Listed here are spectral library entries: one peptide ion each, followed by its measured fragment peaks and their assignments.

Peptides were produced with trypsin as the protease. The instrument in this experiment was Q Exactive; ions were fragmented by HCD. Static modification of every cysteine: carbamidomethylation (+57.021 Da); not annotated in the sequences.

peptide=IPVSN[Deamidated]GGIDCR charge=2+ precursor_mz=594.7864
(84.045, 65)
(84.081, 201)
(86.097, 999) (imm. L/I)
(87.056, 93)
(96.818, 70)
(101.071, 84)
(102.055, 79)
(110.072, 122)
(115.087, 77)
(120.081, 367)
(129.102, 473)
(130.086, 118)
(133.061, 169)
(136.076, 161)
(143.081, 175)
(143.118, 114)
(147.113, 373)
(157.133, 274)
(169.097, 99)
(169.133, 247)
(171.113, 105)
(173.092, 80)
(175.119, 220) (y1)
(183.149, 89) (a2)
(185.128, 358)
(185.165, 55)
(186.122, 76)
(187.071, 70)
(187.144, 67)
(197.128, 198)
(200.139, 94)
(201.086, 104)
(201.123, 77)
(204.097, 72)
(211.144, 209) (b2)
(213.159, 73)
(214.118, 172)
(215.139, 114)
(216.098, 56)
(218.150, 242)
(226.119, 50)
(228.135, 53) (internal GGI)
(244.165, 125)
(249.124, 61)
(260.197, 121)
(272.124, 126)
(277.120, 180)
(284.161, 60) (internal PVS)
(298.213, 65)
(303.177, 159)
(319.197, 300)
(334.139, 292)
(335.145, 558) (y2)
(342.146, 73)
(343.162, 150) (internal N[Deamidated]GGI)
(360.155, 187)
(378.166, 126)
(382.167, 90)
(399.189, 57) (internal PVSN[Deamidated])
(407.265, 101)
(408.267, 241)
(413.183, 59)
(431.189, 131)
(436.216, 50)
(437.715, 68)
(444.224, 60)
(448.228, 58)
(466.267, 103)
(487.300, 51)
(493.259, 50)
(518.266, 83)
(529.243, 55) (y10-H2O^2)
(538.245, 458) (y10^2)
(559.287, 74)
(576.314, 53)
(577.297, 598)
(585.778, 51) (p-H2O^2)
(586.294, 500)
(674.350, 64)
(677.303, 201) (y6)
(706.328, 71)
(759.347, 53)
(776.371, 138)
(788.385, 84)
(792.327, 121) (y7)
(801.445, 87)
(847.405, 143)
(854.418, 54) (b9)
(862.366, 96)
(871.406, 96)
(872.422, 64)
(879.362, 379) (y8)
(889.436, 206)
(890.440, 225)
(976.450, 81)
(978.427, 158) (y9)
(1002.525, 51)
(1003.526, 85)
(1047.492, 51)
(1075.492, 50) (y10)
How sure: 0.99

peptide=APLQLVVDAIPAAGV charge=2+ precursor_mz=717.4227
(101.071, 37) (imm. Q)
(102.055, 35)
(118.086, 77) (y1)
(120.081, 178)
(129.066, 40)
(129.102, 91)
(133.061, 49)
(136.076, 144)
(141.102, 190) (a2)
(143.118, 57)
(147.113, 36)
(157.134, 32)
(159.113, 127)
(169.097, 453) (b2)
(169.134, 42)
(171.112, 44)
(173.129, 40)
(175.107, 83) (y2)
(175.119, 109)
(183.149, 39)
(185.129, 35)
(185.165, 153)
(187.107, 156)
(187.144, 30)
(197.129, 52)
(199.180, 36)
(201.123, 51)
(204.135, 30)
(213.160, 155)
(215.138, 43)
(226.119, 29)
(240.134, 495) (internal PAA)
(242.149, 49)
(243.110, 33)
(243.134, 30)
(246.144, 155) (y3)
(269.161, 32)
(284.161, 38)
(288.134, 120)
(297.155, 223) (internal PAAG)
(300.156, 30) (internal DAI)
(300.192, 46)
(315.167, 31)
(316.128, 187)
(317.182, 51) (y4)
(339.202, 124) (internal PLQ)
(341.217, 38) (internal QLV)
(368.230, 36)
(383.230, 31)
(396.226, 41)
(410.241, 55) (b4)
(414.234, 999) (y5)
(417.265, 30)
(420.220, 55)
(452.290, 83) (internal PLQL)
(454.269, 32)
(466.265, 68)
(470.263, 34)
(484.278, 49)
(523.319, 55) (b5)
(535.247, 34)
(551.355, 105) (internal PLQLV)
(554.857, 84)
(559.334, 33)
(565.332, 56)
(569.331, 29)
(583.345, 65)
(587.392, 39)
(606.293, 39)
(622.392, 128) (b6)
(650.422, 76) (internal PLQLVV)
(677.325, 60)
(686.456, 44)
(721.460, 70) (b7)
(734.340, 287)
(739.431, 29)
(743.384, 53)
(765.455, 56)
(806.401, 53)
(808.454, 46)
(818.480, 44) (b8-H2O)
(833.410, 329)
(836.489, 165) (b8)
(881.952, 40)
(889.525, 36)
(907.524, 338) (b9)
(912.592, 41)
(915.958, 31)
(921.539, 59)
(932.472, 110)
(949.575, 52)
(963.579, 43)
(982.515, 30)
(1002.596, 29) (b10-H2O)
(1003.570, 32)
(1020.596, 556)
(1033.523, 75)
(1108.710, 81)
(1119.642, 31)
(1134.571, 110)
How sure: 0.99

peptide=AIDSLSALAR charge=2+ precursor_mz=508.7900
(72.081, 314)
(74.061, 30)
(84.045, 62)
(84.081, 39)
(86.097, 815) (imm. L/I)
(88.040, 14) (imm. D)
(92.489, 12)
(92.495, 32)
(92.606, 12)
(96.816, 102)
(96.823, 34)
(99.056, 33)
(101.071, 50)
(102.055, 37)
(110.072, 12)
(112.087, 16) (imm. R-NH3)
(120.081, 244)
(129.066, 13)
(129.102, 60)
(130.086, 28)
(132.081, 28)
(136.076, 111)
(143.118, 73)
(147.113, 35)
(155.082, 13)
(157.133, 999) (a2)
(159.077, 24) (internal SA)
(159.090, 16)
(170.092, 13)
(171.113, 31)
(171.149, 64)
(173.128, 85) (internal SL-CO)
(175.119, 185) (y1)
(183.112, 17) (internal SL-H2O)
(183.148, 26)
(185.128, 323) (b2)
(185.164, 15)
(187.087, 38)
(198.086, 26)
(199.143, 12)
(201.086, 32)
(201.123, 105) (internal SL)
(203.066, 46) (internal DS)
(207.112, 33)
(213.086, 31)
(221.128, 30)
(229.116, 52)
(230.127, 37)
(242.150, 12)
(243.134, 36)
(246.134, 17)
(246.156, 40) (y2)
(249.123, 35)
(253.188, 13)
(258.126, 20)
(260.198, 13)
(270.144, 12)
(288.202, 16)
(297.155, 30)
(298.140, 31) (internal IDS-H2O)
(300.156, 81) (b3)
(301.117, 11)
(316.150, 30) (internal IDS)
(359.194, 14) (a4)
(359.241, 39) (y3)
(369.175, 77) (b4-H2O)
(375.235, 14)
(387.188, 59) (b4)
(392.748, 14)
(394.206, 41)
(416.261, 13)
(419.238, 13)
(430.278, 77) (y4)
(456.207, 12)
(464.260, 12)
(472.274, 12)
(478.265, 11)
(499.297, 24) (y5-H2O)
(502.333, 32)
(503.234, 12)
(504.280, 12)
(517.309, 436) (y5)
(524.258, 11)
(562.297, 14)
(572.350, 14)
(588.349, 31)
(600.382, 27)
(630.394, 130) (y6)
(631.383, 87)
(635.334, 29)
(717.425, 206) (y7)
(729.432, 13)
(730.443, 31)
(739.339, 13)
(757.454, 31)
(788.431, 30)
(814.436, 65) (y8-H2O)
(815.462, 40)
(832.450, 668) (y8)
(842.374, 28)
How sure: 0.99